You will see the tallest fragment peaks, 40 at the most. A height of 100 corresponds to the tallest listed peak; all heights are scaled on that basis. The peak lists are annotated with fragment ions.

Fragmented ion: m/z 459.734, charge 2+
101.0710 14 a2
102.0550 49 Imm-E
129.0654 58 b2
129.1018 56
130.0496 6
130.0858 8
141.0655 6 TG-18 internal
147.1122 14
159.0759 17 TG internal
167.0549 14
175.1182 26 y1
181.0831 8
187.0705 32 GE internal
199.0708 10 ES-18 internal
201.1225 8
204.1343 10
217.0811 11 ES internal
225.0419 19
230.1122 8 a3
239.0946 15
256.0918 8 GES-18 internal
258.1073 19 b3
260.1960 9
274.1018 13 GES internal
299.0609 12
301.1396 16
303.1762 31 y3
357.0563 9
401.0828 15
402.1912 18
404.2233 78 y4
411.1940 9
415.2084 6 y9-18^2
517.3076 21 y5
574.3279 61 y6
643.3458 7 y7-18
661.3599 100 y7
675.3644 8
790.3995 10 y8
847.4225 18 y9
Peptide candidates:
* AGESGLTGAR (confident)
Molecular formula: C36H63N13O15
Matched intensity: 70%
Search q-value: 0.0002
Observed mass: 917.453 Da

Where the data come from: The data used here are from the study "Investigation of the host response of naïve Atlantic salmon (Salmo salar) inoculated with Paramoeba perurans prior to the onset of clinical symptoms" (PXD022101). The sample was sourced from Salmo salar. Sample details: material: blood serum. The peptides result from digestion with trypsin. MS instrument: Q Exactive | fragmentation: HCD.